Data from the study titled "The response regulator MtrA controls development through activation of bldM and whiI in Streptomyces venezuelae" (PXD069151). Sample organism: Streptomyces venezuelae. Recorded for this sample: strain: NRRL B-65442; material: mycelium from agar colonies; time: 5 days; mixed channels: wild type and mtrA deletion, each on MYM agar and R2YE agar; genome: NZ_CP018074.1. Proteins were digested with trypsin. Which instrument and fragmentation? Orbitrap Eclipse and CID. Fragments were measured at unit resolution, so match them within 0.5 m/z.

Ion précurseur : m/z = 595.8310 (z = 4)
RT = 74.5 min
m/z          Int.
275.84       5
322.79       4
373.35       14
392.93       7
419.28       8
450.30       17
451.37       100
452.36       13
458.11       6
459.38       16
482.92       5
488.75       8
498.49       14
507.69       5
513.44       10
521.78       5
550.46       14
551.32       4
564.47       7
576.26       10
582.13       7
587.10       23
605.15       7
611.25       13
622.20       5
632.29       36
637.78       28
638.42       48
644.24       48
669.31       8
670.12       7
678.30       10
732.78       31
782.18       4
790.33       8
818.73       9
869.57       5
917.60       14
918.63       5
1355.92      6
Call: [TMTpro]-NPQTGDPIN[Deamidated]IPAGYSVK[TMTpro]
Estimated confidence: good, 95%
Mods: a TMTpro tag on the N-terminus, deamidation on N9 and a TMTpro tag on K17; Formula: C94[13C]14H172N22[15N]4O33; Monoisotopic mass: 2379.2931 Da; Error: +0.7 ppm; Explained intensity: 59%; Cleavages seen: 10 of 16; Protein: DNA-binding protein HU 1 (DEJ46_24765, A0A5P2AYE4); Protein positions: 63-79; Taxon: Streptomyces venezuelae; Observed mass: 2379.295 Da; Residues the ladder does not order: P2-Q3, P7-I8, P11-S15
Ions assigned: y1 451.37, b3 644.24, y11(2+) 732.78, b6(2+) 459.38, b6 917.60, y2 550.46, b2-H2O 498.49, b4(2+) 373.35, y1 M+1 452.36, y7(2+) 513.44, b10(2+) 678.30, y13(2+) 818.73, b1 419.28, y12(2+) 790.33, b10-H2O(2+) 669.31, b8(2+) 564.47, b10 1355.92, y2(2+) 275.84, b9(2+) 622.20, b6 M+1 918.63, y2 M+1 551.32